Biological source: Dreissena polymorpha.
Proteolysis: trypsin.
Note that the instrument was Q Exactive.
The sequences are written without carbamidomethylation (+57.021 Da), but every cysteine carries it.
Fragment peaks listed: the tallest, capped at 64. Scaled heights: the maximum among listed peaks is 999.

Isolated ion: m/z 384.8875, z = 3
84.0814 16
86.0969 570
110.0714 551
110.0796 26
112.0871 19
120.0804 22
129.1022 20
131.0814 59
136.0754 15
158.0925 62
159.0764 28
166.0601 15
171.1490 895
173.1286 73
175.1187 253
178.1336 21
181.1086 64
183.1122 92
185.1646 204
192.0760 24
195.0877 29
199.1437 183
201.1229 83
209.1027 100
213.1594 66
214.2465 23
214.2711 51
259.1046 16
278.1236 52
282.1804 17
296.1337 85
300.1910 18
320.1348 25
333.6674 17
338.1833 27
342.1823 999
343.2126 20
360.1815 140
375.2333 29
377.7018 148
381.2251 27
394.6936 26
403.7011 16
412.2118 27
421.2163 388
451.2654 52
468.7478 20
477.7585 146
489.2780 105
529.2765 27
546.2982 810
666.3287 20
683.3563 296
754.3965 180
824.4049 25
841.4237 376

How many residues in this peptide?
Length: 11 residues.

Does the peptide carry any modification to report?
No, none.

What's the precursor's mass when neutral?
1151.641 Da, where the mass equals 3 times (m/z − 1.00728).

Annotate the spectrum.
175.12  y1 +R
375.23  y3 +SL
489.28  y4 +N
546.30  y5 +G
683.36  y6 +H
342.18  y6(2+)
754.40  y7 +A
377.70  y7(2+)
841.42  y8 +S
421.22  y8(2+)
477.76  y9(2+) +I
199.14  b2 +VV
158.09  y1-NH3
529.28  y5-NH3
666.33  y6-NH3
333.67  y6-NH3(2+)
824.40  y8-NH3
412.21  y8-H2O(2+)
171.15  a2
131.08  internal SA-CO
159.08  internal SA
173.13  internal IS-CO
181.11  internal AH-CO
183.11  internal IS-H2O
185.16  internal VI-CO
195.09  internal HG
201.12  internal IS
209.10  internal AH
213.16  internal VI
259.10  internal GNS
278.12  internal SAH-H2O
282.18  internal VIS-H2O
296.13  internal SAH
300.19  internal VIS
86.10  Imm-L/I
110.07  Imm-H
112.09  Imm-R-NH3

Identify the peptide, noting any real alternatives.
* VVISAHGNSLR (99%)